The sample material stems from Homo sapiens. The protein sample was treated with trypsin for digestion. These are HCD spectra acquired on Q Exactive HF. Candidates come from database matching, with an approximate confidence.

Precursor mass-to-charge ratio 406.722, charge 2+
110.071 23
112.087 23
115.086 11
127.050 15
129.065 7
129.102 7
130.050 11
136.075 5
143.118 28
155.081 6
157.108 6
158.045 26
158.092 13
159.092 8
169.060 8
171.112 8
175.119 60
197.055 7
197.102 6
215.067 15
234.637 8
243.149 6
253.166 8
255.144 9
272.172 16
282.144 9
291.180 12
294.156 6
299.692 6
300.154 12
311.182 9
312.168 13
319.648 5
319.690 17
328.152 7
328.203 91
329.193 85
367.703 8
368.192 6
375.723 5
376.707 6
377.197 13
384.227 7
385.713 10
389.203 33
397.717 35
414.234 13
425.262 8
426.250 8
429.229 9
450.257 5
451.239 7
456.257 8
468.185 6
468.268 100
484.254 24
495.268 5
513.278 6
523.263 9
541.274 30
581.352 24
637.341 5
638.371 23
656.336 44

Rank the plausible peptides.
(+27.99)-EGLRGPR
Match confidence: 0.90
Not ruled out: none close

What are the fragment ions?
ion	m/z
imm R-NH3	112.09
a1	130.05
internal GL-CO	143.12
internal GP	155.08
y1-H2O	157.11
b1	158.05
y1-NH3	158.09
internal GL	171.11
y1	175.12
b2-H2O	197.06
b2	215.07
y4-NH3^2	234.64
y4^2	243.15
y2-NH3	255.14
y2	272.17
y5-NH3^2	291.18
y5^2	299.69
a3	300.15
y3-H2O	311.18
y3-NH3	312.17
y6-NH3^2	319.69
b3	328.15
y6^2	328.20
y3	329.19
precursor-H2O^2	397.72
a4	456.26
y4-NH3	468.27
b4	484.25
a5	513.28
b5-H2O	523.26
b5	541.27
y5-NH3	581.35
y6-NH3	638.37